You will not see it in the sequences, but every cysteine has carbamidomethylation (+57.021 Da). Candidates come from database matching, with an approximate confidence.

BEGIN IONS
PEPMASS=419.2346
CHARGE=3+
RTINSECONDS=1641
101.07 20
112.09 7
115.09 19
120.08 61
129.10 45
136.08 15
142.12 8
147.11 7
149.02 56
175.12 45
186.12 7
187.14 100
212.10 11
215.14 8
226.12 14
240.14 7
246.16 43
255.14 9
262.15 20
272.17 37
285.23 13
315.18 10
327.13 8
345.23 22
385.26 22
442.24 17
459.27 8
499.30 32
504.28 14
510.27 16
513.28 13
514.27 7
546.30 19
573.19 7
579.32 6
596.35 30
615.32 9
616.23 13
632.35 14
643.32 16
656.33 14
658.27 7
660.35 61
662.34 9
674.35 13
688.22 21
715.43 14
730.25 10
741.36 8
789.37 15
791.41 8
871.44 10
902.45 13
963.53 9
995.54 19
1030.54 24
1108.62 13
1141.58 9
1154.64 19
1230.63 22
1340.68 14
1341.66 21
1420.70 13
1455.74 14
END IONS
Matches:
* FLRENPNIPR (prob. 99%)
Elemental formula: C56H90N18O15; Backbone bonds with an ion: 8 of 9; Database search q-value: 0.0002; Source protein: 2-dehydropantolactone reductase (CAALFM_C306860CA, Q5ADM5); Order not fixed by the main ion series: R3-E4
Ions assigned:
175.12	y1
272.17	y2
385.26	y3
499.30	y4
596.35	y5
995.54	y8
1108.62	y9
546.30	b4
660.35	b5
871.44	b7
255.14	y2-NH3
579.32	y5-NH3
643.32	b5-NH3
632.35	a5
513.28	int. LREN
112.09	imm. R-NH3
120.08	imm. F

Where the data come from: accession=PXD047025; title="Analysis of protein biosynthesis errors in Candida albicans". In terms of species, the sample is from Candida albicans. The sample: strain: T0; genotype: wild type; material: cells; medium: YPD; time: exponential phase (OD 1.0-1.5). Protease used: trypsin. Tandem mass spectra were obtained on Q Exactive.